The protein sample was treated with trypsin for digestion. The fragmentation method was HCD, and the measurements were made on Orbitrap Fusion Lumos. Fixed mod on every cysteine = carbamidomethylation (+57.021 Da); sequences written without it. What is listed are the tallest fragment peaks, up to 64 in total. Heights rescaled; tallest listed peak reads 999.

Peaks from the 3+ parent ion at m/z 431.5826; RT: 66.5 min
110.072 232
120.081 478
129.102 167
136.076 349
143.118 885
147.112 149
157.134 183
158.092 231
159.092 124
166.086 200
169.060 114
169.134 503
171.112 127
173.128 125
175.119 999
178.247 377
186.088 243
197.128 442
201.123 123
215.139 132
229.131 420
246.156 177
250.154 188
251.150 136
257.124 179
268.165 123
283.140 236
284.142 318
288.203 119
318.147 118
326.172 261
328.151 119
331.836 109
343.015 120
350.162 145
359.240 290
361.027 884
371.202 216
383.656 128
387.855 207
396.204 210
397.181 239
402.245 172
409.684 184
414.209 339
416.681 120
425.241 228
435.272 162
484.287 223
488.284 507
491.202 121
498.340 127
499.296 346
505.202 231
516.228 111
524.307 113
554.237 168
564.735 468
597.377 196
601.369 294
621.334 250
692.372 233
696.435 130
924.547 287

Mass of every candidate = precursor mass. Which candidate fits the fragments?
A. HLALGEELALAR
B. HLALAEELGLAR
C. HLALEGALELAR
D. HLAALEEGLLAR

(C)

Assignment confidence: confident
Assignments:
110.072	immonium H
158.092	y1-NH3
175.119	y1
229.131	y2-NH3
246.156	y2
251.150	b2
359.240	y3
435.272	b4
488.284	y4
601.369	y5
621.334	b6
692.372	b7